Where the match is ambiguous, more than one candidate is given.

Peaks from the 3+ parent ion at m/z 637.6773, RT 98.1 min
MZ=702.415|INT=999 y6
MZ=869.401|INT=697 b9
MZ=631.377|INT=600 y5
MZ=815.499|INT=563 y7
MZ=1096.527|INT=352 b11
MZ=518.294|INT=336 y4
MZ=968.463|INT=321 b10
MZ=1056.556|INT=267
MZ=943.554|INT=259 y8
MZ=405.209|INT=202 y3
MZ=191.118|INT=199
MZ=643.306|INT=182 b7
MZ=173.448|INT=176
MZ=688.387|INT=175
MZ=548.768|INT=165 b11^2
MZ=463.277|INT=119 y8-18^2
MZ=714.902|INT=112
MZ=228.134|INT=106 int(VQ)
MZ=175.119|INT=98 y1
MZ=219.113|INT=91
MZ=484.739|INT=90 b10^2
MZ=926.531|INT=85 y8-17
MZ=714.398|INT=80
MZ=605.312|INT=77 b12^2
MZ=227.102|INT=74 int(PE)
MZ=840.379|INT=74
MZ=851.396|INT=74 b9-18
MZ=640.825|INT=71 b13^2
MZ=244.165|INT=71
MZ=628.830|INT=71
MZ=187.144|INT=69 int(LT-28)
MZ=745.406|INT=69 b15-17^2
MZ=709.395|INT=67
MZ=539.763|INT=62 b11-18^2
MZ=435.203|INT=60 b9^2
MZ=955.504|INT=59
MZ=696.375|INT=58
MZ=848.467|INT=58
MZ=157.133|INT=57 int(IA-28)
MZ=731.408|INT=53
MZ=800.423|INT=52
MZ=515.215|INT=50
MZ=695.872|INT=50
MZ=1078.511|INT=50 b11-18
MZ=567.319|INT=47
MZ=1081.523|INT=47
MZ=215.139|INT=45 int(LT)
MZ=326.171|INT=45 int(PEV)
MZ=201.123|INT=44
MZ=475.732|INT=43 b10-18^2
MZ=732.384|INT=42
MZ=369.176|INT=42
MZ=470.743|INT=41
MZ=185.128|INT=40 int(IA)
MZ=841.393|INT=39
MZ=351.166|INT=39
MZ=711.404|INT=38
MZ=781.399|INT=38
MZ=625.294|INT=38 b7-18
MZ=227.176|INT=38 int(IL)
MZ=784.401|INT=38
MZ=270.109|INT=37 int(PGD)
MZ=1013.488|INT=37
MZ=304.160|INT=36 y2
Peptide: KPGDTGSPEVQIAILTER
Match confidence: 0.99
Elemental formula: C82H139N23O29
Precursor error: -0.4 ppm
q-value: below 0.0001
Observed mass: 1910.010 Da

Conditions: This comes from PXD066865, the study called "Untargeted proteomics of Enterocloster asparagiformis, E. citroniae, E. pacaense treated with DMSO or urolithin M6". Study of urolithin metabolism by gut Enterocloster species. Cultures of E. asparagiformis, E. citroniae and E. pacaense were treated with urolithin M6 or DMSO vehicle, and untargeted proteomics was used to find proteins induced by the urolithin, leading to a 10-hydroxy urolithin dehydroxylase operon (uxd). The protease used was trypsin. Run on Orbitrap Fusion.